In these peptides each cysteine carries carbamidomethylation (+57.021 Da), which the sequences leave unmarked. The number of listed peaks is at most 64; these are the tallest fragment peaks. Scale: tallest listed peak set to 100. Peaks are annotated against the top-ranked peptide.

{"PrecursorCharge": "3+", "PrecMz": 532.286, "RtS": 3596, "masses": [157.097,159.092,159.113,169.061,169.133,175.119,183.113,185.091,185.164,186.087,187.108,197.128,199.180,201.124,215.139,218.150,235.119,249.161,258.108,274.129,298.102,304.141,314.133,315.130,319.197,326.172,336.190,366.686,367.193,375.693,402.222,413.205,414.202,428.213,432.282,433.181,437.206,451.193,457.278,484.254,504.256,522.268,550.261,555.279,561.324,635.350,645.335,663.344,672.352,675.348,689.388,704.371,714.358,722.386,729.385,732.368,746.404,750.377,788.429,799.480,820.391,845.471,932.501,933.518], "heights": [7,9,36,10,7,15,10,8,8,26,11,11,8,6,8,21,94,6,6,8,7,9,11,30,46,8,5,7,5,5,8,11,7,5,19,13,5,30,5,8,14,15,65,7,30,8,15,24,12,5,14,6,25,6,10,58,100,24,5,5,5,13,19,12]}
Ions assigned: 746.404 is y7; 235.119 is b2; 550.261 is b5; 732.368 is b7-H2O; 319.197 is y3; 159.113 is internal-SV-CO; 451.193 is b4; 561.324 is y5; 315.130 is internal-GQE; 186.087 is internal-GQ; 663.344 is b6; 750.377 is b7; 218.150 is y2; 432.282 is y4; 932.501 is y9; 645.335 is b6-H2O; 522.268 is a5; 689.388 is y6; 845.471 is y8; 433.181 is b4-H2O; 672.352 is y6-NH3; 314.133 is internal-PSE; 413.205 is internal-PSEV; 197.128 is internal-IT-H2O; 187.108 is internal-SV; 304.141 is b3-H2O; 215.139 is internal-IT; 185.091 is internal-PS; 635.350 is a6; 366.686 is b7-H2O^2; 157.097 is internal-VG; 201.124 is y2-NH3; 258.108 is internal-QE; 722.386 is a7; 428.213 is internal-GQEI; 336.190 is y6-H2O^2; 375.693 is b7^2
Best hit: HPSEVLSVGQEITAK
Estimated confidence: confident
Elemental formula: C69H115N19O24
Theoretical neutral mass: 1593.8362 Da
Bond coverage: 11 of 14
Protein's organism: Cupriavidus metallidurans
Neutral mass: 1593.836 Da
Order taken from the database: H1-P2, S3-E4, A14-K15

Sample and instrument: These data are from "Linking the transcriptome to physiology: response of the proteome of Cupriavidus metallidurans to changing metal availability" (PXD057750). Organism: Cupriavidus metallidurans CH34. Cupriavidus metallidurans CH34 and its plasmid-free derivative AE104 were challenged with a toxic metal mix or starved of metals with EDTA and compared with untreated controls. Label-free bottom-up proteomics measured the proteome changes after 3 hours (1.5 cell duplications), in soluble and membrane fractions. Sample details: medium: Tris-buffered mineral salt medium with sodium gluconate. enzyme=trypsin. Fragment spectra were generated by HCD and measured on Orbitrap Exploris 480.